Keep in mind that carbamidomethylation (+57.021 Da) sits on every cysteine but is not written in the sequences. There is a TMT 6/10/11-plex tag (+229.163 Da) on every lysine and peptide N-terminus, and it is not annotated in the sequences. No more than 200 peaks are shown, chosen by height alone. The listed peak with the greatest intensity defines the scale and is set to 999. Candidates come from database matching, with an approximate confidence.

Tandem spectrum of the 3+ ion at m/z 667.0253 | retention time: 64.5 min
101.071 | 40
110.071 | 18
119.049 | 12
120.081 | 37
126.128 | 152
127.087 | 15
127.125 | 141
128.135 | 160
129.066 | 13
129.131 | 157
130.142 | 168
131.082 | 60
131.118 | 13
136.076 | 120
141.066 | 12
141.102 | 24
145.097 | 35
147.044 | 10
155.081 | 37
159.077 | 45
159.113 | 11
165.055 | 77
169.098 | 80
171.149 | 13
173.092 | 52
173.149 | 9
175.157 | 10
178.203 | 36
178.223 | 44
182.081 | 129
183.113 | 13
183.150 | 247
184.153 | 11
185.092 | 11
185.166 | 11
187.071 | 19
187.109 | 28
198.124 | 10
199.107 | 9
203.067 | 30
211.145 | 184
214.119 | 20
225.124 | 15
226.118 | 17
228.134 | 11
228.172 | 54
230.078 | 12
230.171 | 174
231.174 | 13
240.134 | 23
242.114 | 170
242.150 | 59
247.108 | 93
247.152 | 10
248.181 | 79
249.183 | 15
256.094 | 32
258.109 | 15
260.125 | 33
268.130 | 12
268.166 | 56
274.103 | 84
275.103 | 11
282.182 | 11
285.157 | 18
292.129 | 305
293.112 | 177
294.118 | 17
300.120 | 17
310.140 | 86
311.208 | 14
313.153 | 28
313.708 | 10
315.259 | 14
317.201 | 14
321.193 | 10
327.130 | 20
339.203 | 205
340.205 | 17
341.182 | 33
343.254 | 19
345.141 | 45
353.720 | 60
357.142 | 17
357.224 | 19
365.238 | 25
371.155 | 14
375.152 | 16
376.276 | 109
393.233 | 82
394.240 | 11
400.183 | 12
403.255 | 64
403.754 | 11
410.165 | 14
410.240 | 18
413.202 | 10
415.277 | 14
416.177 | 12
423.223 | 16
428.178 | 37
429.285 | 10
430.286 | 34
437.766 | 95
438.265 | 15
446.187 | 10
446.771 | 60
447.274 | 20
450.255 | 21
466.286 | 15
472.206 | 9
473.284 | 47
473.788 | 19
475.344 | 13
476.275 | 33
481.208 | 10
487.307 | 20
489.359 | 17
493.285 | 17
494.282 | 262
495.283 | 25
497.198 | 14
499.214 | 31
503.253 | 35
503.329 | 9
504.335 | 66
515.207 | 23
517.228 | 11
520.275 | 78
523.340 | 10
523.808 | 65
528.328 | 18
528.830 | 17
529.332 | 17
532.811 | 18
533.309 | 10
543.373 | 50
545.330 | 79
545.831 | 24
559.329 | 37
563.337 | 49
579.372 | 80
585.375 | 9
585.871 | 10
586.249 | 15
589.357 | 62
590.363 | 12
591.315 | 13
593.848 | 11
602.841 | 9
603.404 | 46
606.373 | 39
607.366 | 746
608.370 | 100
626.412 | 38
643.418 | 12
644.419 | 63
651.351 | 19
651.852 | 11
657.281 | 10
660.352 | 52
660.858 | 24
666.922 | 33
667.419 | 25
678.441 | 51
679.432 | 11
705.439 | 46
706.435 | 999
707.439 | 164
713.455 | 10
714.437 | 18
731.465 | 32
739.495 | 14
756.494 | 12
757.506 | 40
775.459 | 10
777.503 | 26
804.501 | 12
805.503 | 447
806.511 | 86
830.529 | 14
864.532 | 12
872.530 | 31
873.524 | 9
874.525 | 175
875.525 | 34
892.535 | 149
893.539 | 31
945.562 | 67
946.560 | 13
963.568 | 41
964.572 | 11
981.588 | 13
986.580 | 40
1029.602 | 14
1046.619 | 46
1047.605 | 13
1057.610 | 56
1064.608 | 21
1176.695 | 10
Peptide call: YTIVVSATASDAAPLQY [99%]
Modified residues: only the fixed ones
Mass error: +1.4 ppm
Explained intensity: 70%
Cleavages seen: 12 of 16
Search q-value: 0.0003
From protein: ATP synthase F(1) complex subunit alpha, mitochondrial (Atp5f1a, Q03265)
Position in protein: 271-287
Specificity: one end was not made by the enzyme
Order taken from the database: T8-A12
Annotated peaks:
101.07  immonium Q
126.13  reporter ion
127.13  reporter ion
128.14  reporter ion
129.13  reporter ion
130.14  reporter ion
131.08  internal-SA-CO
136.08  immonium Y
141.07  internal-SA-H2O
141.10  internal-AP-CO
145.10  internal-AT-CO
155.08  internal-AT-H2O
159.08  internal-SA
159.11  internal-VS-CO
169.10  internal-AP
173.09  internal-AT
182.08  y1
183.15  internal-PL-CO
184.15  internal-PL-CO M+1
187.07  internal-DA
187.11  internal-VS
203.07  internal-SD
211.15  internal-PL
230.17  whole tag
231.17  whole tag M+1
240.13  internal-AAP
242.11  internal-SAT-H2O
242.15  internal-LQ
256.09  internal-ASD-H2O
258.11  internal-DAA
260.13  internal-SAT
274.10  internal-ASD
282.18  internal-APL
292.13  y2-H2O
293.11  y2-NH3
294.12  y2-NH3 M+1
310.14  y2
339.20  internal-PLQ
340.21  internal-PLQ M+1
345.14  internal-ASDA
365.24  a1
375.15  internal-TASD
393.23  b1
394.24  b1 M+1
410.24  internal-APLQ
423.22  y3
466.29  a2
476.28  b2-H2O
494.28  b2
495.28  b2 M+1
503.25  y4-NH3
520.28  y4
579.37  a3
589.36  b3-H2O
590.36  b3-H2O M+1
591.32  y5
607.37  b3
608.37  b3 M+1
678.44  a4
706.44  b4
707.44  b4 M+1
777.50  a5
805.50  b5
806.51  b5 M+1
874.53  b6-H2O
875.53  b6-H2O M+1
892.54  b6
893.54  b6 M+1
945.56  b7-H2O
946.56  b7-H2O M+1
963.57  b7
964.57  b7 M+1
1046.62  b8-H2O

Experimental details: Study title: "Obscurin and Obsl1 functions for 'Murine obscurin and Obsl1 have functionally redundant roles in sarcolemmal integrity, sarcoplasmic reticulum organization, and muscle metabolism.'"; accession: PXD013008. Organism(s): Mus musculus. Experimental condition: run type: fraction series; material: soleus muscle. Proteolysis was carried out with trypsin. Spectra were recorded on LTQ Orbitrap Elite using HCD fragmentation.